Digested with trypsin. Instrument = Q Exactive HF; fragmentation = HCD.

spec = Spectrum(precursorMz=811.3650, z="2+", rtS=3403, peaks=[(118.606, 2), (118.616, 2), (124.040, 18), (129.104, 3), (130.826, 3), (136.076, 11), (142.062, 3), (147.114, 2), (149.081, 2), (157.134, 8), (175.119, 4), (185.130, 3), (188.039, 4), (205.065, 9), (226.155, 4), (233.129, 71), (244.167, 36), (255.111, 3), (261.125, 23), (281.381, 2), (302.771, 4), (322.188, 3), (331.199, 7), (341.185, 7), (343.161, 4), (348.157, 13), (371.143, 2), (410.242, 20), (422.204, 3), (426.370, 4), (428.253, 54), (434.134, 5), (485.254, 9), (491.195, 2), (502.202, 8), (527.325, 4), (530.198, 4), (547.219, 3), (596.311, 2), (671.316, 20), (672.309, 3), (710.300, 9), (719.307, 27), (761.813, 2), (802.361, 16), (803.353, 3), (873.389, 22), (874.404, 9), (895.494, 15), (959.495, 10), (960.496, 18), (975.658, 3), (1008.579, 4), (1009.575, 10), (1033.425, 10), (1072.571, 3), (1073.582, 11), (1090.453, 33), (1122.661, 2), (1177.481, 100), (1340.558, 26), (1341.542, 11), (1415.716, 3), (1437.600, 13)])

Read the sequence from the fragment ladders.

With a charge of 2+, the precursor at m/z 811.3650 amounts to 1620.715 Da as a neutral molecule.

y series, C-terminal end first, starting from the mass of water plus a proton (19.018):
y1 175.119: +156.101 = R
y2 322.188: +147.069 = F
y3 485.254: +163.066 = Y
y? 671.316: +186.062 = a gap that could be W, or A + D, or E + G
y? 802.361: +131.045 = M
y? 873.389: +71.028 = A
y? 1033.425: +160.036 = C(+57.02)
y? 1090.453: +57.028 = G
y? 1177.481: +87.028 = S
y? 1340.558: +163.077 = Y
y? 1437.600: +97.042 = P
Spacing between the final y ion and MH+: 184.12 = a gap that could be A + L/I

Together the steps give <gap 184.12>PYSGC(+57.02)AM<gap 186.062>YFR, with each open stretch written as its mass.

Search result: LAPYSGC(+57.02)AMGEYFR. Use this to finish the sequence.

184.12: LA, 184.121 by calculation
186.062: GE, 186.064 by calculation
The whole peptide comes to 1620.706 Da, against 1620.715 measured.

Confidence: confident
Matched peaks: 136.076 (immonium Y) | 157.134 (a2) | 175.119 (y1) | 185.130 (b2) | 233.129 (int PY-CO) | 261.125 (int PY) | 322.188 (y2) | 348.157 (int PYS) | 485.254 (y3) | 671.316 (y5) | 710.300 (y12-H2O 2+) | 719.307 (y12 2+) | 802.361 (y6) | 873.389 (y7) | 1033.425 (y8) | 1090.453 (y9) | 1177.481 (y10) | 1340.558 (y11) | 1437.600 (y12)